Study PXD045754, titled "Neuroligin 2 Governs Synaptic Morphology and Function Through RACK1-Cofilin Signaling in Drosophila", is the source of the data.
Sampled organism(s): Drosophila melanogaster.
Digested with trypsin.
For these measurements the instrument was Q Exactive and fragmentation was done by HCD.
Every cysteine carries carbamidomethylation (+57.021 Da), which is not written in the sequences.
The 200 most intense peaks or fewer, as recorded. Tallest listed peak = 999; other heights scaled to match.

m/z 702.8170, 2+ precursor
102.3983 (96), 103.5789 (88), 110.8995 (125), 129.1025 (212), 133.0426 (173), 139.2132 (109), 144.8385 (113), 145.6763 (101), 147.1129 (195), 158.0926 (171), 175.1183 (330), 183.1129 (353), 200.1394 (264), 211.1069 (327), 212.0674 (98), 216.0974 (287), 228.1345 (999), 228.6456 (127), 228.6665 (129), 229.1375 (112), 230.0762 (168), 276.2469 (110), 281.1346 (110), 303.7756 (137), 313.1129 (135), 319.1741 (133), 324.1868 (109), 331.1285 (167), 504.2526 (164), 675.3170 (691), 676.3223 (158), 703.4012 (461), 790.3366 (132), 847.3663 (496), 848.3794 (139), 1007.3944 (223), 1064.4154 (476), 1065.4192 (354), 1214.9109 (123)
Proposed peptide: LNLGCGDGNANSGR
Probability correct: 99%
PTMs: only the fixed ones
Elemental formula: C53H89N21O22S
Calculated mass: 1403.6212 Da
Bond coverage: 9 of 13
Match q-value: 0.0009
From protein: Granny smith, isoform F (grsm, A0A0C4FEI8)
Position in protein: 270-283
Organism: Drosophila melanogaster
Fragment ions: y1+ at 175.1183 | y3+ at 319.1741 | y5+ at 504.2526 | y7+ at 675.3170 | y8+ at 790.3366 | y9+ at 847.3663 | y10+ at 1007.3944 | y11+ at 1064.4154 | b2+ at 228.1345 | y1-NH3+ at 158.0926 | b2-NH3+ at 211.1069 | a2+ at 200.1394 | internal-GDG at 230.0762 | immonium C(cam) at 133.0426 | b2+ isotope at 229.1375 | y7+ isotope at 676.3223 | y11+ isotope at 1065.4192